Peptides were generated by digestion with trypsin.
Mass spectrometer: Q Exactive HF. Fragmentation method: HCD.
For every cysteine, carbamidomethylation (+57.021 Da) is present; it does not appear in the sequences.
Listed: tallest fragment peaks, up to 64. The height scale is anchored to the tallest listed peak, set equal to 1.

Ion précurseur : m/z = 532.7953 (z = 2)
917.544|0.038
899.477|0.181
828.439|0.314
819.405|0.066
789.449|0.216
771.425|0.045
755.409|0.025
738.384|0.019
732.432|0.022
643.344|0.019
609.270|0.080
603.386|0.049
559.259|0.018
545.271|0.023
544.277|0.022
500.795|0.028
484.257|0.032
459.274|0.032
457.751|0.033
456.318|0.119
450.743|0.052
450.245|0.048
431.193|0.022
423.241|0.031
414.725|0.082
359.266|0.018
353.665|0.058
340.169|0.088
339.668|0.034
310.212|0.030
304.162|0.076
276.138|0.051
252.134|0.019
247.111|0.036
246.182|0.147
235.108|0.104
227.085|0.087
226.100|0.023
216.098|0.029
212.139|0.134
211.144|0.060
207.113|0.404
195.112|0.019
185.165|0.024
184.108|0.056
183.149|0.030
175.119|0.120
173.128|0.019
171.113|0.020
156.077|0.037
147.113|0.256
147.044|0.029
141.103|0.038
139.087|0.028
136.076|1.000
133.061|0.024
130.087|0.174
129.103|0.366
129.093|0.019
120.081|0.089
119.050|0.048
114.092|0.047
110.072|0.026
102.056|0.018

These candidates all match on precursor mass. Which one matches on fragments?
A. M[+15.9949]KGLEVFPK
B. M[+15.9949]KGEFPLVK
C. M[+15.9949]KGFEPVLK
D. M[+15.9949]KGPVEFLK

Answer: B (M[+15.9949]KGEFPLVK).

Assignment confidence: firm, 99%
Assignments: [(147.11, "y1"), (246.18, "y2"), (359.27, "y3"), (456.32, "y4"), (603.39, "y5"), (732.43, "y6"), (789.45, "y7"), (917.54, "y8"), (459.27, "y8++"), (276.14, "b2"), (609.27, "b5"), (353.67, "b6++"), (819.41, "b7"), (129.10, "y1-H2O"), (130.09, "y1-NH3"), (212.14, "b2-CH4SO"), (545.27, "b5-CH4SO"), (755.41, "b7-CH4SO"), (500.80, "precursor-CH4SO++"), (310.21, "internal PLV"), (431.19, "internal GEFP"), (102.06, "imm E"), (120.08, "imm F")]